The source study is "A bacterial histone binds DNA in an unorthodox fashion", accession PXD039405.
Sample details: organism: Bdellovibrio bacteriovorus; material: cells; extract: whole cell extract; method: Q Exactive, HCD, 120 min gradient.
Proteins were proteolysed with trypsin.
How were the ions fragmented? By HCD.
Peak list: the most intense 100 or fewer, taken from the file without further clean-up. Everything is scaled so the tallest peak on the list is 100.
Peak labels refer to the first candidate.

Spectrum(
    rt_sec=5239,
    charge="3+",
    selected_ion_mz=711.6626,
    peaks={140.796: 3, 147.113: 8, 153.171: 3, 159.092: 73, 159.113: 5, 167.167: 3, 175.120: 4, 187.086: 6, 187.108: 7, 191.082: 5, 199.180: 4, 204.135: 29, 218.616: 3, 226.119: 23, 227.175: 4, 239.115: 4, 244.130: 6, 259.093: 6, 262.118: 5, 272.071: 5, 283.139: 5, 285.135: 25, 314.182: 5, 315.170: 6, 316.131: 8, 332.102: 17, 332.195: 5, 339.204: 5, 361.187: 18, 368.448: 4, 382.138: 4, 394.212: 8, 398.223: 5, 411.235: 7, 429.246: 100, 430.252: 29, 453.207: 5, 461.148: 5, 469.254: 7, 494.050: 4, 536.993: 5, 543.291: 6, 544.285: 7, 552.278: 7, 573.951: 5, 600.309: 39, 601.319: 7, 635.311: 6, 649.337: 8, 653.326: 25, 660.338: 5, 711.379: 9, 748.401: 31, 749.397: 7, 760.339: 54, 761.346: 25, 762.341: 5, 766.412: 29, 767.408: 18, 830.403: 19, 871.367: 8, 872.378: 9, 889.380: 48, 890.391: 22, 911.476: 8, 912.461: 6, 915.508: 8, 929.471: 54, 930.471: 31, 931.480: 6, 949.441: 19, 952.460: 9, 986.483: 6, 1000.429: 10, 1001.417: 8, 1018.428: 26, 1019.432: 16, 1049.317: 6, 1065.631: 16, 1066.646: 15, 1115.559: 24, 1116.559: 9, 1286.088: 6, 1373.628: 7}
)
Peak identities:
| m/z | ion |
|---|---|
| 147.113 | y1 |
| 204.135 | y2 |
| 332.195 | y3 |
| 429.246 | y4 |
| 543.291 | y5 |
| 600.309 | y6 |
| 760.339 | y7 |
| 889.380 | y8 |
| 1018.428 | y9 |
| 187.108 | b2 |
| 552.278 | b5 |
| 653.326 | b6 |
| 766.412 | b7 |
| 929.471 | b8 |
| 1115.559 | b9 |
| 1373.628 | b11 |
| 314.182 | y3-H2O |
| 315.170 | y3-NH3 |
| 411.235 | y4-H2O |
| 871.367 | y8-H2O |
| 1000.429 | y9-H2O |
| 1001.417 | y9-NH3 |
| 635.311 | b6-H2O |
| 748.401 | b7-H2O |
| 911.476 | b8-H2O |
| 159.113 | a2 |
| 226.119 | PQ internal |
| 239.115 | HT internal |
| 259.093 | EE internal |
| 283.139 | PQG internal |
| 316.131 | WE internal |
| 332.102 | C(cam)GN internal |
| 453.207 | SDIH internal |
| 461.148 | EC(cam)GN internal |
| 159.092 | imm W |
| 430.252 | y4 M+1 |
| 761.346 | y7 M+1 |
| 872.378 | y8-H2O M+1 |
| 890.391 | y8 M+1 |
| 930.471 | b8 M+1 |
| 931.480 | b8 M+2 |
| 1019.432 | y9 M+1 |
| 1116.559 | b9 M+1 |
Candidate sequences:
* VSDIHTLYWEEC(cam)GNPQGK, probability 0.99
Modified residues: carbamidomethylation on C12
Formula: C93H137N25O31S
Precursor error: +1.2 ppm
Bonds covered: 14 of 17
Measured neutral mass: 2131.966 Da
Residues whose order the peaks leave open: V1-S2, D3-H5